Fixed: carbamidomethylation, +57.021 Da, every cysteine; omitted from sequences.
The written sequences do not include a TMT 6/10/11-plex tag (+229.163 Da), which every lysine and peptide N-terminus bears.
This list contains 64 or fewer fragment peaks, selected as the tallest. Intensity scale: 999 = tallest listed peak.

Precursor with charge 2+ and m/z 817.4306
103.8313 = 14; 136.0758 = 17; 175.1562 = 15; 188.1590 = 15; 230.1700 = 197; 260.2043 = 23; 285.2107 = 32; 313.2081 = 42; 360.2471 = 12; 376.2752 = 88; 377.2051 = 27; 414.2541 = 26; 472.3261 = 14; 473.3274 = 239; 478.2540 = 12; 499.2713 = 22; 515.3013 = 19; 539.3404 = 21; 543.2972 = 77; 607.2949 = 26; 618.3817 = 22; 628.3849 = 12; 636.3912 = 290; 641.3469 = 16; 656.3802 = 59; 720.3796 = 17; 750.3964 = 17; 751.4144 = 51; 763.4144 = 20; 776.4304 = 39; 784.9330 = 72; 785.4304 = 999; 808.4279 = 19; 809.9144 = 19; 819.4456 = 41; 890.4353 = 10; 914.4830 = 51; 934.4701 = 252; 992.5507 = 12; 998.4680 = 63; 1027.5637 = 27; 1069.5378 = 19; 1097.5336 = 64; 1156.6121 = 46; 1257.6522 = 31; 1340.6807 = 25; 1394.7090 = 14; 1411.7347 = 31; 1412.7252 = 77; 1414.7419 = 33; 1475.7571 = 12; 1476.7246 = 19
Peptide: M[+15.9949]TELYDYPK
Posterior probability: 0.99
Mods: oxidation on M1
Theoretical neutral mass: 1632.8475 Da
Precursor error: -0.5 ppm
Bond coverage: 8 of 8
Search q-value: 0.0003
Fragment matches: 136.0758 is immonium Y, 230.1700 is tag ion, 376.2752 is y1+, 377.2051 is b1+, 414.2541 is b2-CH4SO+, 473.3274 is y2+, 478.2540 is b2+, 543.2972 is b3-CH4SO+, 607.2949 is b3+, 618.3817 is y3-H2O+, 636.3912 is y3+, 656.3802 is b4-CH4SO+, 720.3796 is b4+, 751.4144 is y4+, 785.4304 is precursor-CH4SO++, 808.4279 is precursor-H2O++, 819.4456 is b5-CH4SO+, 914.4830 is y5+, 934.4701 is b6-CH4SO+, 998.4680 is b6+, 1027.5637 is y6+, 1097.5336 is b7-CH4SO+, 1156.6121 is y7+, 1257.6522 is y8+

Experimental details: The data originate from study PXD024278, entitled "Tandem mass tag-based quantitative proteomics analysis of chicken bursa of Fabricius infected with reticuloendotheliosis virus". This sample is of Gallus gallus origin. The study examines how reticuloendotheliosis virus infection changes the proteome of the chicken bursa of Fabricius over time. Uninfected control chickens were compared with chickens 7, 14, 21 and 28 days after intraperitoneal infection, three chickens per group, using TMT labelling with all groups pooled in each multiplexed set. Experimental condition: strain: specific-pathogen-free chicken; material: bursa of Fabricius; fraction: 8. Protein digestion was performed with trypsin. Setup: Q Exactive Plus, HCD.